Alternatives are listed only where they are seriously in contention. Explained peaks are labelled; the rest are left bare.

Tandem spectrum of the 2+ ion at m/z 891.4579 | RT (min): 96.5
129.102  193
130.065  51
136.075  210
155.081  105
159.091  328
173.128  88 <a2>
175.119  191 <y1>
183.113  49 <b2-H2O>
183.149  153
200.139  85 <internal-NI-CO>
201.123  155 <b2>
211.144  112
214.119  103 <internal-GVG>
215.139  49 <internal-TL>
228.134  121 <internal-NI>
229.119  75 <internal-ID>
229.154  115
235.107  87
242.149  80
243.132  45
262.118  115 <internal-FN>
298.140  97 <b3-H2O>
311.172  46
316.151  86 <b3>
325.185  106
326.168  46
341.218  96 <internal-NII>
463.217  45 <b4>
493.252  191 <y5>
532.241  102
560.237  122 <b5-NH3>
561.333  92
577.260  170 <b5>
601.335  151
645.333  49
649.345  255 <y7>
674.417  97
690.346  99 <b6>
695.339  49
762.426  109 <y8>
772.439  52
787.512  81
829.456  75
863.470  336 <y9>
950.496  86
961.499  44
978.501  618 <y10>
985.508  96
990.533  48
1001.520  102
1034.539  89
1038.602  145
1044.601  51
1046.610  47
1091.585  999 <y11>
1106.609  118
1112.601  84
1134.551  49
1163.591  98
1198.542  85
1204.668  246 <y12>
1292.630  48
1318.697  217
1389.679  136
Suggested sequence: LSDFNIIDTLGVGGFGR picked at isotope +1 (probable, 90%)
Modified residues: none; Formula: C80H125N21O25; Theoretical neutral mass: 1779.9155 Da; Matched intensity: 53%; Cleavages seen: 11 of 16; From protein: cGMP-dependent protein kinase 1 (PRKG1, Q13976); Protein positions: 357-373; Protein's organism: Homo sapiens; Measured neutral mass: 1780.901 Da (M+1 peak)

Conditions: The sample was obtained from Homo sapiens. Conditions of this sample: material: lung tissue; clinical group: lung adenocarcinoma tumor; method: nanoLC-MS/MS, Q Exactive Plus, data-dependent, label-free. Peptides were produced with trypsin as the protease. Fragmentation type: HCD.